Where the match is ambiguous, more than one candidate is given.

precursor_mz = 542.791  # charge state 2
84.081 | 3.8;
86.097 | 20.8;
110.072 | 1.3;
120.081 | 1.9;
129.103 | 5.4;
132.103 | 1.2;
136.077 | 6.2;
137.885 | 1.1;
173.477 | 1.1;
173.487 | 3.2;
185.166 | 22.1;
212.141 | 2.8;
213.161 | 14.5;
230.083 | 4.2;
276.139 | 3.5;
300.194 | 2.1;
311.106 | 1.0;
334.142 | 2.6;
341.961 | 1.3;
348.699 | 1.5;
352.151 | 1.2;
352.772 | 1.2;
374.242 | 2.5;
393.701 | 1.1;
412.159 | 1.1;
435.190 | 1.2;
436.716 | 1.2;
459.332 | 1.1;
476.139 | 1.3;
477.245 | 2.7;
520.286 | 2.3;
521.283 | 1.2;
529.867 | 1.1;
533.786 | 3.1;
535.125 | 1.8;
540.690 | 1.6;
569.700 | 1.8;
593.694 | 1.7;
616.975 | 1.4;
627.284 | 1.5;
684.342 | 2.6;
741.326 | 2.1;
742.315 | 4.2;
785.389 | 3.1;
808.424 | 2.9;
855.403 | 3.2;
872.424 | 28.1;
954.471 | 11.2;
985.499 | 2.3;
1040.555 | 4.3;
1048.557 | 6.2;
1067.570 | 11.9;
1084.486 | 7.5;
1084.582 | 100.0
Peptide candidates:
* VLSTYM[Oxidation]KNL	0.99
Matched intensity: 70%
Bonds covered: 6 of 8
Neutral mass: 1083.567 Da
Residues whose order the peaks leave open: V1-L2, K7-N8
Fragment matches: 84.081 -> immonium K-NH3, 86.097 -> immonium L/I, 132.103 -> y1, 136.077 -> immonium Y, 185.166 -> a2, 213.161 -> b2, 300.194 -> b3, 334.142 -> internal STY-H2O, 352.151 -> internal STY, 374.242 -> y3, 412.159 -> internal TYM[Oxidation], 436.716 -> y7²⁺, 477.245 -> b8²⁺, 521.283 -> y4, 533.786 -> parent-H2O²⁺, 684.342 -> y5, 785.389 -> y6, 808.424 -> y7-CH4SO, 855.403 -> y7-NH3, 872.424 -> y7, 1084.582 -> parent

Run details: In terms of species, the sample is from Homo sapiens. Sample conditions: run type: fraction series; strain: SK-N-MC expressing HLA-A*02:01; material: cells; health: Ewing sarcoma; treatment: untreated; extract: HLA class I peptides (bb7.2 immunoprecipitation); fraction: 2. Enzyme: none (no digestion step). MS/MS acquired on Orbitrap Fusion.